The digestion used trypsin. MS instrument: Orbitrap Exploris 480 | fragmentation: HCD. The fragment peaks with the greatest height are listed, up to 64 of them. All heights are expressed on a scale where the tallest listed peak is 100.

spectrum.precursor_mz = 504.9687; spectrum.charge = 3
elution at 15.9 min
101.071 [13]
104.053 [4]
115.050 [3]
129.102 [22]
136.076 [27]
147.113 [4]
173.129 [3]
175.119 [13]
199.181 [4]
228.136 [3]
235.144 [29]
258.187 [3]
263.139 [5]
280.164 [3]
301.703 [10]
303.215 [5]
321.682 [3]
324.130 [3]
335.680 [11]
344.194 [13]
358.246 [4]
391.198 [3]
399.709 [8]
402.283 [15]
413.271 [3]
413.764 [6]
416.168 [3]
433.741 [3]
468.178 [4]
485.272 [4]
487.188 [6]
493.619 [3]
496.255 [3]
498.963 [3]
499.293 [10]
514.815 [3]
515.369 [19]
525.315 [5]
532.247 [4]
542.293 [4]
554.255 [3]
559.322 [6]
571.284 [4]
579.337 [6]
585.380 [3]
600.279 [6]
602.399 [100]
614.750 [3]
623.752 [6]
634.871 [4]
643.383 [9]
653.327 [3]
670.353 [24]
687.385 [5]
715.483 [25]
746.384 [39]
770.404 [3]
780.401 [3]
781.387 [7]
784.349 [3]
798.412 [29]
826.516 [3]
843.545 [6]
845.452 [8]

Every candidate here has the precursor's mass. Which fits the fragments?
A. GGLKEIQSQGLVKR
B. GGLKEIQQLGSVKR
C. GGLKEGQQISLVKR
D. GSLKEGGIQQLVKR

C, i.e. GGLKEGQQISLVKR.

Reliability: 99%
Annotation:
175.12: y1 +R
303.22: y2 +K
402.28: y3 +V
515.37: y4 +L
258.19: y4^2+
602.40: y5 +S
301.70: y5^2+
715.48: y6 +I
358.25: y6^2+
843.55: y7 +Q
514.82: y9^2+ +GQ
579.34: y10^2+ +E
643.38: y11^2+ +K
115.05: b2 +GG
228.14: b3 +L
485.27: b5 +KE
542.29: b6 +G
670.35: b7 +Q
335.68: b7^2+
798.41: b8 +Q
399.71: b8^2+
826.52: y7-NH3
413.27: y7-H2O^2+
413.76: y7-NH3^2+
634.87: y11-NH3^2+
263.14: b6-NH3^2+
653.33: b7-NH3
780.40: b8-H2O
781.39: b8-NH3
391.20: b8-NH3^2+
498.96: precursor-H2O^3+
499.29: precursor-NH3^3+
101.07: Imm-Q